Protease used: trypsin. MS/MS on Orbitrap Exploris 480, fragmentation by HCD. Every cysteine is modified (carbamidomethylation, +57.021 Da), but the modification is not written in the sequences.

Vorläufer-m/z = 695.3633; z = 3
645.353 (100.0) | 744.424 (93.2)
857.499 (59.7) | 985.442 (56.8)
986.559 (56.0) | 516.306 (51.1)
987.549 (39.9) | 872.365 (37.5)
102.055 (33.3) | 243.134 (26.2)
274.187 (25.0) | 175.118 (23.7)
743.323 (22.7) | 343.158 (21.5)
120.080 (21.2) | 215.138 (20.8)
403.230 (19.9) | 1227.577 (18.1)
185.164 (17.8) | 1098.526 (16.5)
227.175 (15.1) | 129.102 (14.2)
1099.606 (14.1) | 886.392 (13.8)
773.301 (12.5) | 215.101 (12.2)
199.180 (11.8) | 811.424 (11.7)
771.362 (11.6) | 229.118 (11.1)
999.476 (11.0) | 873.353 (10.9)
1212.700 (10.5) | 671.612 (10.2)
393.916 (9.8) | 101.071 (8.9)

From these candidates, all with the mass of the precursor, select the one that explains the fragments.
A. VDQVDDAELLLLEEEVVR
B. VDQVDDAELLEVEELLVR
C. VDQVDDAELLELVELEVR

C, namely VDQVDDAELLELVELEVR. Match counts for b and y ions: 10 for A, 12 for B and 16 for C.

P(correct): 99%
Peak assignments: 175.118 [y1] | 274.187 [y2] | 403.230 [y3] | 516.306 [y4] | 645.353 [y5] | 744.424 [y6] | 857.499 [y7] | 986.559 [y8] | 1212.700 [y10] | 215.101 [b2] | 343.158 [b3] | 743.323 [b7] | 872.365 [b8] | 985.442 [b9] | 1098.526 [b10] | 1227.577 [b11] | 199.180 [int(LL-CO)] | 215.138 [int(EL-CO)] | 227.175 [int(LL)] | 229.118 [int(VE)] | 243.134 [int(EL)] | 101.071 [imm Q] | 102.055 [imm E]